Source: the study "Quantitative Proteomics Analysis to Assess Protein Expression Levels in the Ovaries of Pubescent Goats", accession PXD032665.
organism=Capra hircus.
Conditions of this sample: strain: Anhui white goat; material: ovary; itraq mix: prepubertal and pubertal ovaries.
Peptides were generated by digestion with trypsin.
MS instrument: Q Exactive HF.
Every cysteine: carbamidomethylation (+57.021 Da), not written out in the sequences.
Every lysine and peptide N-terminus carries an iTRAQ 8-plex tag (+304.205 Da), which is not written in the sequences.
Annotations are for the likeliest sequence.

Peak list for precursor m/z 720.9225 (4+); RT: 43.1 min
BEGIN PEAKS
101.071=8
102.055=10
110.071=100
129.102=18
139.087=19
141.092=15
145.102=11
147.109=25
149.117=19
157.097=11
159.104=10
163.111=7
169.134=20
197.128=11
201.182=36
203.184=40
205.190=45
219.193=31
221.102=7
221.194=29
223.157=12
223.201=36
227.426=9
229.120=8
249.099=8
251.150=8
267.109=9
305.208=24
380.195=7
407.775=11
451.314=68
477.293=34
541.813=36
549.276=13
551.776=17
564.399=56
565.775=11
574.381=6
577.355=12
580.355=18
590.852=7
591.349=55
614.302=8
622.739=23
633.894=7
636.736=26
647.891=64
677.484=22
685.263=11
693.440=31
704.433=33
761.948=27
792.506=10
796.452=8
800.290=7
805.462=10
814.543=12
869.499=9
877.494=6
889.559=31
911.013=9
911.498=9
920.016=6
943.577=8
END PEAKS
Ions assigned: {"y1": 451.314, "y2": 564.399, "y3": 677.484, "y4": 814.543, "y4(2+)": 407.775, "y5": 943.577, "b3(2+)": 477.293, "b4(2+)": 541.813, "b5(2+)": 591.349, "b6(2+)": 647.891, "b7(2+)": 704.433, "b8(2+)": 761.948, "b9(2+)": 805.462, "b10(2+)": 869.499, "b11(2+)": 920.016, "b9-H2O(2+)": 796.452, "b11-H2O(2+)": 911.013, "b11-NH3(2+)": 911.498, "EH-H2O internal": 249.099, "HI internal": 251.150, "EH internal": 267.109, "immonium Q": 101.071, "immonium E": 102.055, "immonium H": 110.071, "tag ion": 305.208}
Assignment: TKDEVLIN[Deamidated]SQTVEHIIK
Estimated confidence: firm
Not ruled out: none
Modifications: deamidation on N8 | Chemical formula: C107[13C]21H218N31[15N]3O39 | Theoretical neutral mass: 2879.6736 Da | Matched intensity: 49% | Bonds covered: 14 of 16 | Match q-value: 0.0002 | Precursor neutral mass: 2879.661 Da | Stretches of unproven order: T1-D3